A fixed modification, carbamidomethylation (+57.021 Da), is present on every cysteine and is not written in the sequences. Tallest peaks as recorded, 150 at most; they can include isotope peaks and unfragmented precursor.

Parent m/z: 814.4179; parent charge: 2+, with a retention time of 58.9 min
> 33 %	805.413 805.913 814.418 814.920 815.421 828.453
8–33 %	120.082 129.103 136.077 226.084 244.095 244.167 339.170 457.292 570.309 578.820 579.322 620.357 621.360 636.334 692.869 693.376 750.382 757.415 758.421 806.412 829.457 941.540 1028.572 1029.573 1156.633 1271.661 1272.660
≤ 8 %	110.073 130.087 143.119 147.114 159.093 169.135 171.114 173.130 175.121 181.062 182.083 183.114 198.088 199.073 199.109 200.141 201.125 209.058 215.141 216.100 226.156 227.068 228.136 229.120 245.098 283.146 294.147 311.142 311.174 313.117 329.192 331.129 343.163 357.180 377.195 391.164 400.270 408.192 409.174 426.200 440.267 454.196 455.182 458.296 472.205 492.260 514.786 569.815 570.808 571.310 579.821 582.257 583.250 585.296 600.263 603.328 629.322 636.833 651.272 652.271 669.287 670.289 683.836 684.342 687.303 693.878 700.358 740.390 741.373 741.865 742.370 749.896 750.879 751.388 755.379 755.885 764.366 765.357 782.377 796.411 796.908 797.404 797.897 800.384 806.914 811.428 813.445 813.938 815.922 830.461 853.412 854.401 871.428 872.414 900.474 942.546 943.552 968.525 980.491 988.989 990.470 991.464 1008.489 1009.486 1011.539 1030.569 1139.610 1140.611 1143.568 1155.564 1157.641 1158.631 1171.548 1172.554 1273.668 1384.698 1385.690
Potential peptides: {"ENLDQSLAHYGRPK": "secure"}
Modifications: none; Chemical formula: C70H110N22O23; Precursor mass error: +6.0 ppm; Intensity explained: 84%
Annotation: 147.114 y1, 244.167 y2, 400.270 y3, 457.292 y4, 620.357 y5, 757.415 y6, 828.453 y7, 941.540 y8, 1028.572 y9, 514.786 y9^2, 1156.633 y10, 578.820 y10^2, 1271.661 y11, 636.334 y11^2, 692.869 y12^2, 749.896 y13^2, 244.095 b2, 357.180 b3, 472.205 b4, 600.263 b5, 687.303 b6, 800.384 b7, 871.428 b8, 1008.489 b9, 1171.548 b10, 741.373 b13^2, 129.103 y1-H2O, 130.087 y1-NH3, 226.156 y2-H2O, 440.267 y4-NH3, 603.328 y5-NH3, 740.390 y6-NH3, 811.428 y7-NH3, 1011.539 y9-NH3, 1139.610 y10-NH3, 569.815 y10-H2O^2, 570.309 y10-NH3^2, 226.084 b2-H2O, 227.068 b2-NH3, 339.170 b3-H2O, 454.196 b4-H2O, 455.182 b4-NH3, 582.257 b5-H2O, 669.287 b6-H2O, 782.377 b7-H2O, 853.412 b8-H2O, 854.401 b8-NH3, 990.470 b9-H2O, 683.836 b12-H2O^2, 216.100 a2, 980.491 a9, 805.413 parent-H2O^2, 805.913 parent-NH3^2, 814.418 parent^2, 173.130 internal SL-CO, 183.114 internal SL-H2O, 200.141 internal NL-CO, 201.125 internal SL, 228.136 internal NL, 229.120 internal LD, 313.117 internal DQS-H2O, 331.129 internal DQS, 343.163 internal NLD, 377.195 internal YGR, 110.073 H immonium, 136.077 Y immonium, 245.098 b2 isotope, 458.296 y4 isotope, 570.808 y10-NH3^2 isotope, 571.310 y10-NH3^2 2nd isotope, 579.322 y10^2 isotope, 579.821 y10^2 2nd isotope, 621.360 y5 isotope, 636.833 y11^2 isotope, 670.289 b6-H2O isotope, 684.342 b12-H2O^2 isotope, 693.376 y12^2 isotope, 693.878 y12^2 2nd isotope, 758.421 y6 isotope, 806.412 parent-NH3^2 isotope, 806.914 parent-NH3^2 2nd isotope, 814.920 parent^2 isotope, 815.421 parent^2 2nd isotope, 815.922 parent^2 3rd isotope, 829.457 y7 isotope, 830.461 y7 2nd isotope, 942.546 y8 isotope, 943.552 y8 2nd isotope, 1009.486 b9 isotope, 1029.573 y9 isotope, 1030.569 y9 2nd isotope, 1140.611 y10-NH3 isotope, 1157.641 y10 isotope, 1172.554 b10 isotope, 1272.660 y11 isotope, 1273.668 y11 2nd isotope

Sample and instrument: Biological source: Homo sapiens. Precursors were fragmented using HCD.